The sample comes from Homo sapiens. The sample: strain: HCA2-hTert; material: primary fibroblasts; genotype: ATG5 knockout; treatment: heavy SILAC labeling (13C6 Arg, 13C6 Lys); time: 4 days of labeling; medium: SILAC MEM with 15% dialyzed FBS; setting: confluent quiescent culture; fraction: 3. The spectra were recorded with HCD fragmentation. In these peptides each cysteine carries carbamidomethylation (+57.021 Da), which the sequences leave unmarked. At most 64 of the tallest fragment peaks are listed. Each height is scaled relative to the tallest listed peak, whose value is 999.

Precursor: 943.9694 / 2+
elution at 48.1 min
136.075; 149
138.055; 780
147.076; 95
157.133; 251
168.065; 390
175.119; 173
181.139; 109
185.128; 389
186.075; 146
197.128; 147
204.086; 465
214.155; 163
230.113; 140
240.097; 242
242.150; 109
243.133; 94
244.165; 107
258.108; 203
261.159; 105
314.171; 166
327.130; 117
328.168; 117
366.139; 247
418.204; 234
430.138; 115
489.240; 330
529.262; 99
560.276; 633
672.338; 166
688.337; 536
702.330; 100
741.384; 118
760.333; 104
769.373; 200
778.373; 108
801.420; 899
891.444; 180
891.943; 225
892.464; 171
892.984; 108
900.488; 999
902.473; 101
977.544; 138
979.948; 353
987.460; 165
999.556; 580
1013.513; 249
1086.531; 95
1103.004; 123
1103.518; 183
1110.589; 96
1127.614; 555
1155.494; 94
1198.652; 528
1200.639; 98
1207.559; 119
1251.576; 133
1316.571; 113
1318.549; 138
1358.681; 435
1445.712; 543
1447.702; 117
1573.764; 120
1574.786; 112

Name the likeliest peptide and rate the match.
ALEQSCAQVVLQAANER [0.99]

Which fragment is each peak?
a2 = 157.133, y1 = 175.119, b2 = 185.128, int(LQ-CO) = 214.155, int(EQ-CO) = 230.113, int(EQ-H2O) = 240.097, int(LQ) = 242.150, int(LE) = 243.133, int(EQ) = 258.108, b3 = 314.171, y3 = 418.204, y4 = 489.240, b5 = 529.262, y5 = 560.276, y6 = 688.337, b7 = 760.333, y7 = 801.420, y8 = 900.488, b9 = 987.460, y9 = 999.556, b10 = 1086.531, y10-NH3 = 1110.589, y10 = 1127.614, y11 = 1198.652, y12 = 1358.681, y13 = 1445.712, y14 = 1573.764

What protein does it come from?
Fascin (FSCN1, Q16658), residues 255 to 271.